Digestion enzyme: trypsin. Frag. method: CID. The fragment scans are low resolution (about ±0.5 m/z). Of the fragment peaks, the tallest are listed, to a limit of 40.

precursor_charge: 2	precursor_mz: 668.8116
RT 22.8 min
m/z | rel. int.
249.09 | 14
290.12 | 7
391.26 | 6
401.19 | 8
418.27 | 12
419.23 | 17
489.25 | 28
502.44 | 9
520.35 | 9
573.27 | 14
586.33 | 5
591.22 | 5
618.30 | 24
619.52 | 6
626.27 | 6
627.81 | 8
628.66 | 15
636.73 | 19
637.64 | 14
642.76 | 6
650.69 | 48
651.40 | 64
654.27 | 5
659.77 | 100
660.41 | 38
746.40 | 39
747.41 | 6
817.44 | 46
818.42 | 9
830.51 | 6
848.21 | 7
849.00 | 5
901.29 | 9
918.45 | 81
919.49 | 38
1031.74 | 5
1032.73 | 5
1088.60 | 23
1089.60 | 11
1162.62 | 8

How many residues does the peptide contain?
12 residues long.

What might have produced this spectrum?
1. M[+15.9949]TGLTAQEAQDR (99%)

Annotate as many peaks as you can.
290.12 y2; 418.27 y3; 489.25 y4; 618.30 y5; 746.40 y6; 817.44 y7; 918.45 y8; 1031.74 y9; 1088.60 y10; 249.09 b2; 419.23 b4; 520.35 b5; 591.22 b6; 1162.62 b11; 586.33 y11-H2O²⁺; 502.44 b5-H2O; 573.27 b6-H2O; 830.51 b8-H2O; 391.26 a4; 401.19 y3-NH3 or b4-H2O; 659.77 precursor-H2O²⁺; 747.41 y6 iso1; 818.42 y7 iso1; 1089.60 y10 iso1

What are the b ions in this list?
b2, b4, b5, b6 and b11.

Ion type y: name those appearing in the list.
y2, y3, y4, y5, y6, y7, y8, y9 and y10.

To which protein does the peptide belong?
Cation-transporting ATPase E (SAMN02745229_01682, A0A1M5YTS2, Butyrivibrio fibrisolvens), residues 1 to 12.